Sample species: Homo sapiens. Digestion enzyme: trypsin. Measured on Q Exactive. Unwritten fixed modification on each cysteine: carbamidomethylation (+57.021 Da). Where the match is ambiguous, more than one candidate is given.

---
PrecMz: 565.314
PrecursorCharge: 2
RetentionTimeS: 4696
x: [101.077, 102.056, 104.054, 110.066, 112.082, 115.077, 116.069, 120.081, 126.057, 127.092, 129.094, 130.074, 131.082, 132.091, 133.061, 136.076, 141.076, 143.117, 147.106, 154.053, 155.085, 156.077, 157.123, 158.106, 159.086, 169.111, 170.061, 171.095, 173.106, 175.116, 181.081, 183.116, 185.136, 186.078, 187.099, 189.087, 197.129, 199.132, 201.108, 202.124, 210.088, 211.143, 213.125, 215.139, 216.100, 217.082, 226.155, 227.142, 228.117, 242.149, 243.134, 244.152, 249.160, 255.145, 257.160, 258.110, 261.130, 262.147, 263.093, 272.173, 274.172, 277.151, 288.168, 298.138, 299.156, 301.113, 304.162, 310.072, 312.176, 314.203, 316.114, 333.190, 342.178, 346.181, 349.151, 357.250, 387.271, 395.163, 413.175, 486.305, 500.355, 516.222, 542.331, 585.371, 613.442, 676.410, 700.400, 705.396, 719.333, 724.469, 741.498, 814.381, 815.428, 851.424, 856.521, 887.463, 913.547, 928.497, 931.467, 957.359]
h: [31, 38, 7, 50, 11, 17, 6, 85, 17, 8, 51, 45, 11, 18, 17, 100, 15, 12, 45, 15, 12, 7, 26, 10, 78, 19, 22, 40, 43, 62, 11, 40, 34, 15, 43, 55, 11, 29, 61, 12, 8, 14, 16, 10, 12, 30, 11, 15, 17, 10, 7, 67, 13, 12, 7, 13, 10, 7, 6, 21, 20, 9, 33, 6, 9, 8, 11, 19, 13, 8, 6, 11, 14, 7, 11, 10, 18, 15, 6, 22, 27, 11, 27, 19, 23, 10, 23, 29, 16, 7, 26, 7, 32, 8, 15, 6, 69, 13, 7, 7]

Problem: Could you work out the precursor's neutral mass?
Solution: A neutral mass of 1128.613 Da follows from (m/z − 1.00728) × 2.

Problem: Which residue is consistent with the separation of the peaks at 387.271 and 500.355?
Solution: It works out to 113.084, which fits leucine or isoleucine (L/I) (residue mass 113.084).

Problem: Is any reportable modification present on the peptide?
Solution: No.

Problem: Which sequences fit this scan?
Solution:
1. SEGDQLLIVR [99%]

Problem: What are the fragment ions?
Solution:
| m/z | ion |
|---|---|
| 102.06 | imm E |
| 175.12 | y1 |
| 189.09 | a2 |
| 217.08 | b2 |
| 257.16 | y2-NH3 |
| 387.27 | y3 |
| 500.36 | y4 |
| 613.44 | y5 |
| 724.47 | y6-NH3 |
| 741.50 | y6 |
| 856.52 | y7 |
| 913.55 | y8 |

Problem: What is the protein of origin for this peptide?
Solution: V-set and immunoglobulin domain-containing protein 10-like (VSIG10L, Q86VR7), residues 358 to 367.

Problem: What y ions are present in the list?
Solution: y1, y3, y4, y5, y6, y7 and y8.